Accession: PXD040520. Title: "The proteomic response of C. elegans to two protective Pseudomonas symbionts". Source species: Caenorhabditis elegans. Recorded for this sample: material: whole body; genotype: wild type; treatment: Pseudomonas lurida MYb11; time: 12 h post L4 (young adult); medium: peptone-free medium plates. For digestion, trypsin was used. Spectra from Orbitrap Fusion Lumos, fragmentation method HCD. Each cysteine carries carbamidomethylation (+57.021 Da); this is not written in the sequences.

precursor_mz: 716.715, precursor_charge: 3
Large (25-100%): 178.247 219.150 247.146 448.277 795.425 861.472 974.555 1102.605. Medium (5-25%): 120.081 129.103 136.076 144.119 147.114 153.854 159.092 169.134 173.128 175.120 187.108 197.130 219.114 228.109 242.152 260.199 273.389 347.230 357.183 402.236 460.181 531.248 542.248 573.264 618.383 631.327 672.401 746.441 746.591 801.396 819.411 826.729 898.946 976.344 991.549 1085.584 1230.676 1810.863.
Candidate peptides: {"VFLSAWDVQQIDQAVTSLK": 0.99}
Mods: none | Elemental formula: C98H154N24O30 | Calculated monoisotopic mass: 2147.1263 Da | Bond coverage: 12 of 18 | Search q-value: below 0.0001 | Taxon: Caenorhabditis elegans | Measured neutral mass: 2147.123 Da | Order not shown by the fragments: V1-F2, L3-D7, A14-V15
Interpreted peaks:
mz,ion
120.081,imm F
129.103,y1-H2O
147.114,y1
159.092,imm W
219.150,a2
242.152,int QI
247.146,b2
260.199,y2
347.230,y3
448.277,y4
460.181,int SAWD
618.383,y6
746.441,y7
801.396,b7-H2O
819.411,b7
861.472,y8
974.555,y9
1085.584,y10-NH3
1102.605,y10
1230.676,y11